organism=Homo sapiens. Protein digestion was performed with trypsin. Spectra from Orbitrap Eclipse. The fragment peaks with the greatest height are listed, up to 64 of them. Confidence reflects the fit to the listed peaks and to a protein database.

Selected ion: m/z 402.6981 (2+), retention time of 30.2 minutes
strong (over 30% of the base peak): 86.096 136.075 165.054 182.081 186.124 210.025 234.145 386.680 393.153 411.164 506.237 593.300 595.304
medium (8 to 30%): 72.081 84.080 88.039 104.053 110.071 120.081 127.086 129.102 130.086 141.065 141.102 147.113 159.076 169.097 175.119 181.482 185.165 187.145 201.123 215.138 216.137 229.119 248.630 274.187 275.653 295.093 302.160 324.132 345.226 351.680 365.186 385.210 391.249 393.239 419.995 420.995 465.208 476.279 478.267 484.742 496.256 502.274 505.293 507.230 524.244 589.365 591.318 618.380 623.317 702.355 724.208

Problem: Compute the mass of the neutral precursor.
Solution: A neutral mass of 803.382 Da follows from (m/z − 1.00728) × 2.

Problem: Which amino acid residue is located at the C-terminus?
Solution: Y = tyrosine.

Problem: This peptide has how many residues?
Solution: 7 residues.

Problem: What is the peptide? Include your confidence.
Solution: GEHSIVY
Match probability: 0.90

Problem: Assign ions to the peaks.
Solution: {"182.081": "y1+", "324.132": "b3+", "411.164": "b4+", "524.244": "b5+", "623.317": "b6+", "365.186": "y6-H2O++", "393.153": "b4-H2O+", "506.237": "b5-H2O+", "159.076": "a2+", "496.256": "a5+", "72.081": "immonium V", "86.096": "immonium L/I", "110.071": "immonium H", "136.075": "immonium Y"}

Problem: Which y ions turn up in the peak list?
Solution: y1.